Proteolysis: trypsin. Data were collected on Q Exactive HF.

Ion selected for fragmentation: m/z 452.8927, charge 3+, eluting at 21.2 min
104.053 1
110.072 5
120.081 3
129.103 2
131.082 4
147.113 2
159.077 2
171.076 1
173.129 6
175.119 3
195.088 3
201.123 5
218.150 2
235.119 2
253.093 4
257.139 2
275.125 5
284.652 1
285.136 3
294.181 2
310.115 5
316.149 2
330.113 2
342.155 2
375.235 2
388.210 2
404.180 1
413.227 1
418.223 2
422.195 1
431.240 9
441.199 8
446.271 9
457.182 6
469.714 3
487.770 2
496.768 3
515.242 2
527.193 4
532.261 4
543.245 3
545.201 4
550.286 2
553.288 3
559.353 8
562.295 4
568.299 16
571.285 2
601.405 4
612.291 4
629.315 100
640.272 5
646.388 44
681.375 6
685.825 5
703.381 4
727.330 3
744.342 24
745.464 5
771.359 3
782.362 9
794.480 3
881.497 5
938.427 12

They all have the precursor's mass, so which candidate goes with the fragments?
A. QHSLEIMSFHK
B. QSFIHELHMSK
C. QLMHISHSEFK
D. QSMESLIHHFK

QSMESLIHHFK, option D. Totals of matched b and y ions: 2 for A, 2 for B, 3 for C and 9 for D.

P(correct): 99%
Assigned peaks:
y(1) 147.113
y(2) 294.181
y(3) 431.240
y(4) 568.299
y(4)++ 284.652
y(5) 681.375
y(7) 881.497
y(9)++ 571.285
b(9)++ 532.261
y(1)-H2O 129.103
y(3)-H2O 413.227
y(4)-H2O 550.286
y(8)-H2O++ 496.768
y(9)-H2O++ 562.295
b(3)-NH3 330.113
b(5)-H2O 545.201
b(7)-H2O 771.359
imm. M 104.053
imm. H 110.072
imm. F 120.081